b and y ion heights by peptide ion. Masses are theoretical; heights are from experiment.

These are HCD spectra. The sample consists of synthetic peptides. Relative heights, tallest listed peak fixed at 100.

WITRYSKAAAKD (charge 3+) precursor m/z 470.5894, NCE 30
134.045 14 y1
238.129 1 y5^2
262.140 23 y2
279.163 2 b4^2
300.171 15 b2
302.177 3 y6^2
333.177 3 y3
345.693 1 y7^2
401.218 2 b3
404.214 15 y4
427.224 2 y8^2
468.259 2 b7^2
475.251 21 y5
503.777 6 b8^2
505.275 3 y9^2
539.296 3 b9^2
555.799 95 y10^2
557.319 2 b4
574.814 4 b10^2
603.346 8 y6
612.341 84 y11^2
638.862 6 b11^2
690.378 100 y7
720.383 2 b5
807.415 3 b6
853.441 14 y8
935.510 1 b7
1148.621 2 b10

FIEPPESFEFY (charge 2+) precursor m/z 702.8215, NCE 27
182.081 100 y1
261.160 34 b2
329.150 52 y2
390.202 21 b3
713.350 19 b6
800.383 15 b7
947.451 15 b8
1015.441 39 y8
1076.494 77 b9
1223.562 38 b10

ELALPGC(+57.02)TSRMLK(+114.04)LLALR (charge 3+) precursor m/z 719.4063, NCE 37
175.119 8 y1
243.134 15 b2
288.203 1 y2
314.171 13 b3
359.240 2 y3
472.324 2 y4
585.408 2 y5
657.906 2 y10^2
708.429 4 y11^2
788.445 4 y12^2
816.955 14 y13^2
827.546 2 y6
865.482 100 y14^2
922.024 8 y15^2
957.542 15 y16^2
1071.671 2 y8

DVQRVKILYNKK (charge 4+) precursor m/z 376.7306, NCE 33
147.113 100 y1
215.103 14 b2
275.208 30 y2
276.661 7 y4^2
299.669 4 b5^2
333.203 16 y5^2
387.920 5 y9^3
389.251 55 y3
389.745 8 y6^2
420.259 20 b7^2
430.607 42 y10^3
463.629 8 y11^3
476.801 8 b8^2
552.314 49 y4
598.331 5 b5
615.354 6 b10^2
665.398 38 y5
726.426 12 b6
778.482 6 y6
839.510 5 b7

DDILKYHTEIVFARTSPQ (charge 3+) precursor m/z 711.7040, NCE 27
147.076 72 y1
231.061 11 b2
244.129 55 y2
331.161 6 y3
344.145 31 b3
443.227 12 b7^2
457.229 8 b4
493.751 15 b8^2
558.272 74 b9^2
588.310 9 y5
614.814 45 b10^2
659.347 42 y6
664.348 28 b11^2
693.362 28 y12^2
774.894 8 y13^2
806.416 100 y7
838.941 18 y14^2
885.446 18 b7
895.483 28 y15^2
905.484 65 y8
945.491 26 b16^2
952.025 6 y16^2
1018.568 32 y9
1147.611 12 y10
1248.658 6 y11

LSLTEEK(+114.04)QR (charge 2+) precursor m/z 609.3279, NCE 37
175.119 56 y1
201.123 52 b2
303.178 15 y2
452.728 10 y6^2
545.315 20 y3
674.358 53 y4
803.401 59 y5
904.448 100 y6
1017.532 32 y7
1104.564 29 y8

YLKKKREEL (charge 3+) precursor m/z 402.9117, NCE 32
132.102 8 y1
277.155 8 b2
401.743 19 y6^2
465.790 100 y7^2
522.332 76 y8^2
538.317 8 b8^2
546.288 16 y4
674.383 57 y5
802.478 95 y6
930.573 8 y7

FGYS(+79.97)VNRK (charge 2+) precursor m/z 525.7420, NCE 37
147.113 100 y1
205.097 93 b2
303.214 21 y2
342.165 12 y5^2
417.257 78 y3
516.325 95 y4
683.324 16 y5
903.408 14 y7

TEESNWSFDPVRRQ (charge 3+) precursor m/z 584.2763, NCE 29
147.076 5 y1
231.098 38 b2
328.204 45 y5^2
360.140 6 b3
385.717 2 y6^2
447.172 1 b4
459.251 5 y7^2
502.767 21 y8^2
595.807 26 y9^2
652.828 19 y10^2
655.400 22 y5
696.344 50 y11^2
760.866 100 y12^2
825.387 13 y13^2

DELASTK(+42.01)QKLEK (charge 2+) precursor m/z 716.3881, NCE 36
147.113 10 y1
245.077 100 b2
276.155 7 y2
358.161 30 b3
389.239 8 y3
408.253 1 y6^2
429.198 6 b4
458.777 4 y7^2
502.293 9 y8^2
516.230 1 b5
517.334 13 y4
537.811 9 y9^2
594.353 5 y10^2
645.393 8 y5
815.499 10 y6
916.546 11 y7
1003.578 29 y8
1074.615 22 y9
1156.621 2 b10
1187.699 4 y10
1285.663 1 b11

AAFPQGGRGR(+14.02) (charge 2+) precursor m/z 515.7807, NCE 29
143.081 3 b2
189.135 2 y1
290.150 2 b3
371.209 67 y7^2
444.744 27 y8^2
480.262 5 y9^2
515.261 100 b5
644.359 2 y6
741.411 18 y7

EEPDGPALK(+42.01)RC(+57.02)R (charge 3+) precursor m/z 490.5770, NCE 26
259.092 8 b2
471.769 7 y7^2
500.279 50 y8^2
557.793 26 y9^2
606.319 100 y10^2

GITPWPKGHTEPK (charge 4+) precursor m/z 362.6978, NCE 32
147.113 27 y1
171.113 37 b2
244.166 100 y2
272.160 3 b3
306.161 3 y5^2
334.672 2 y6^2
373.208 3 y3
392.877 16 y10^3
398.719 10 y7^2
447.246 59 y8^2
474.256 8 y4
540.285 13 y9^2
611.315 16 y5
651.336 12 b12^2
668.336 32 y6
796.431 14 y7
893.484 26 y8

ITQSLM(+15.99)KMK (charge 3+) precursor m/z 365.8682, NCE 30
147.113 52 y1
215.139 16 b2
277.145 4 y4^2
278.153 36 y2
333.688 2 y5^2
377.204 8 y6^2
406.248 32 y3
430.230 5 b4
441.233 8 y7^2
491.757 31 y8^2
553.284 33 y4
666.368 23 y5
753.400 100 y6
881.458 2 y7